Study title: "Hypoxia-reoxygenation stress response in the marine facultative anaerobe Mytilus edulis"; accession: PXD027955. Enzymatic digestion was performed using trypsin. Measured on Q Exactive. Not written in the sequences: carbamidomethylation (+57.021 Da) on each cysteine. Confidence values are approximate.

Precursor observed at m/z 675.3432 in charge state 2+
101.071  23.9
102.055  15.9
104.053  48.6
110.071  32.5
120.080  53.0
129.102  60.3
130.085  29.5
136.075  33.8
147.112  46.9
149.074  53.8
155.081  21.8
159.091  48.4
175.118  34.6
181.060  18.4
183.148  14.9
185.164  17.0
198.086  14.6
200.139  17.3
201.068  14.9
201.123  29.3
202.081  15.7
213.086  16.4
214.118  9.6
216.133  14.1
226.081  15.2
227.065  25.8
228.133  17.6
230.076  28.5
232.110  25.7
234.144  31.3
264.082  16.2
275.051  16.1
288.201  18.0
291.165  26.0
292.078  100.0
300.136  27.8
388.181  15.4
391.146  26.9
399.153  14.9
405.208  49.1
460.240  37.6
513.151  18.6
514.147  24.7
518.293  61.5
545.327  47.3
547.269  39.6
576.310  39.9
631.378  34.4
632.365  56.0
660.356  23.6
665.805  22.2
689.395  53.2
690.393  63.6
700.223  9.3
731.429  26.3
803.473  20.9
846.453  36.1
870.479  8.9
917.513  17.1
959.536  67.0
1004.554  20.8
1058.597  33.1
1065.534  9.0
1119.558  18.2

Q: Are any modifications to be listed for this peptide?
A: No, none.

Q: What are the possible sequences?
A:
1. MCVLDVSPTSLK (confident)

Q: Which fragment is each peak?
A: 104.053 immonium M, 129.102 y1-H2O, 130.085 y1-NH3, 147.112 y1, 264.082 a2, 292.078 b2, 391.146 b3, 545.327 y5, 632.365 y6, 731.429 y7, 846.453 y8, 959.536 y9, 1058.597 y10
Apparently also in the isolation window: QDGDDWILNGSK (2+), giving 234.144 y2, 291.165 y3, 405.208 y4, 518.293 y5, 631.378 y6